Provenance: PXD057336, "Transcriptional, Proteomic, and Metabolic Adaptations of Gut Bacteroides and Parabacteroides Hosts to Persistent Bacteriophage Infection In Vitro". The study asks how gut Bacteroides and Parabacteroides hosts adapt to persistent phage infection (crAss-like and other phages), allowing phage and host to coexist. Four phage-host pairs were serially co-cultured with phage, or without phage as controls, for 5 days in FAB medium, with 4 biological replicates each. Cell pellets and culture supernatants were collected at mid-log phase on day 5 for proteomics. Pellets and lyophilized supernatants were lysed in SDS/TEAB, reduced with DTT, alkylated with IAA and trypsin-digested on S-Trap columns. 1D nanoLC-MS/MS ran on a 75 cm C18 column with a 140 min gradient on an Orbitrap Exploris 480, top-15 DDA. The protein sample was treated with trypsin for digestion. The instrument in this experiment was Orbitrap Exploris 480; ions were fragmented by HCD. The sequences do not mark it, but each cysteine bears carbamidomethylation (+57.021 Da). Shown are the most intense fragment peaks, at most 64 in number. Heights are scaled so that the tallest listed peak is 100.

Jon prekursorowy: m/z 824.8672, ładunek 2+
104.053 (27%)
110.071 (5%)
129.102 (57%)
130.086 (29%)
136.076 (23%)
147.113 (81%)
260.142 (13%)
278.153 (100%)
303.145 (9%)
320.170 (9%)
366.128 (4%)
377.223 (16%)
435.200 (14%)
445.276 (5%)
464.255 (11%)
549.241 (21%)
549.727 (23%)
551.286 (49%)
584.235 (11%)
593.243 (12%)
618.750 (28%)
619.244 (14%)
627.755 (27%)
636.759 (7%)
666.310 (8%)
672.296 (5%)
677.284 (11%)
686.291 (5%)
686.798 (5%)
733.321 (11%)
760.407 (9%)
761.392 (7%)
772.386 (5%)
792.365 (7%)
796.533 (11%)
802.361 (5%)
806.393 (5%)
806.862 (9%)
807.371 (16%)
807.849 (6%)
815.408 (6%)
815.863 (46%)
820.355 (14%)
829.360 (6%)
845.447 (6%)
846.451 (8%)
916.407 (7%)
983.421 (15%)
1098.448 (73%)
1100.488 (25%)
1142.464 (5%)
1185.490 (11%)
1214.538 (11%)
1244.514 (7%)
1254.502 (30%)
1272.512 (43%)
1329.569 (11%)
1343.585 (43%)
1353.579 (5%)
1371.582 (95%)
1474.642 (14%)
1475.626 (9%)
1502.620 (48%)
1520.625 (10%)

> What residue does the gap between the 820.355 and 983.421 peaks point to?
Taking the difference yields 163.066, in agreement with tyrosine (Y), residue mass 163.063.

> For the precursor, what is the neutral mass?
Neutral mass = 2 × (m/z − 1.00728) = 1647.720 Da.

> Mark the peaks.
104.053 → M immonium
129.102 → y1-18
130.086 → y1-17
136.076 → Y immonium
147.113 → y1
260.142 → y2-18
278.153 → y2
303.145 → b2-17
320.170 → b2
366.128 → int(SYD)
377.223 → y3
435.200 → b3
464.255 → y4
549.241 → b4
549.727 → b9^2+
551.286 → y5
584.235 → b10-18^2+
593.243 → b10^2+
627.755 → b11-18^2+
636.759 → b11^2+
666.310 → y6
677.284 → b12-18^2+
686.291 → b12^2+
686.798 → b12^2+ M+1
733.321 → b6
792.365 → a7
815.863 → precursor-18^2+
820.355 → b7
916.407 → y8
983.421 → b8
1098.448 → b9
1100.488 → y10
1185.490 → b10
1214.538 → y11
1244.514 → a11
1254.502 → b11-18
1272.512 → b11
1329.569 → y12
1343.585 → a12
1353.579 → b12-18
1371.582 → b12
1502.620 → b13

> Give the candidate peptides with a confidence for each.
YRDNPSSYDSSVMK
How sure: 0.99